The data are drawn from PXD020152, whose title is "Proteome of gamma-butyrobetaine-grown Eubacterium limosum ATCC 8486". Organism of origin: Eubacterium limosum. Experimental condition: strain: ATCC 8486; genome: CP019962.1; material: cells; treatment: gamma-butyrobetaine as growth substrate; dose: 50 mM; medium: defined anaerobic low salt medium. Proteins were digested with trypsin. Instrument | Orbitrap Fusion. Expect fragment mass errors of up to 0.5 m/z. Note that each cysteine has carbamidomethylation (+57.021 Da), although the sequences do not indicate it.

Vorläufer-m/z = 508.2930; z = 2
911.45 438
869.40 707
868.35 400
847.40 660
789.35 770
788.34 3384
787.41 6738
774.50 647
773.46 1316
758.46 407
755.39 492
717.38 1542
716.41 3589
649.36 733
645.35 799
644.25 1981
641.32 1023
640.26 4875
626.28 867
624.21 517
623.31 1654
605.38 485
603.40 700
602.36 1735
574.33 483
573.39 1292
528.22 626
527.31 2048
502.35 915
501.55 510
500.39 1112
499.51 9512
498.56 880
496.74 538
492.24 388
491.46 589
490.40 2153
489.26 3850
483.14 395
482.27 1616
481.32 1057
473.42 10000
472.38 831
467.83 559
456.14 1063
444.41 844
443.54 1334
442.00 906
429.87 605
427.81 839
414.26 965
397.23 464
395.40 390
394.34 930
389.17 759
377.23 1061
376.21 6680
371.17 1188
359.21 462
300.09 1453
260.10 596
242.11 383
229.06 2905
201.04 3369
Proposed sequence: DLANILTQK [99%]
Mods: none; Precursor mass error: +0.5 ppm; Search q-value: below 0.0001; Organism: Eubacterium limosum; Precursor neutral mass: 1014.571 Da; Order not fixed by the main ion series: D1-L2, T7-Q8
Peak labels: 376.21 -> y3 | 489.26 -> y4 | 602.36 -> y5 | 716.41 -> y6 | 787.41 -> y7 | 394.34 -> y7^2 | 229.06 -> b2 | 300.09 -> b3 | 414.26 -> b4 | 527.31 -> b5 | 640.26 -> b6 | 869.40 -> b8 | 397.23 -> b4-17 | 623.31 -> b6-17 | 201.04 -> a2 | 499.51 -> prec-18^2 | 377.23 -> y3+i | 528.22 -> b5+i | 603.40 -> y5+i | 624.21 -> b6-17+i | 641.32 -> b6+i | 717.38 -> y6+i | 788.34 -> y7+i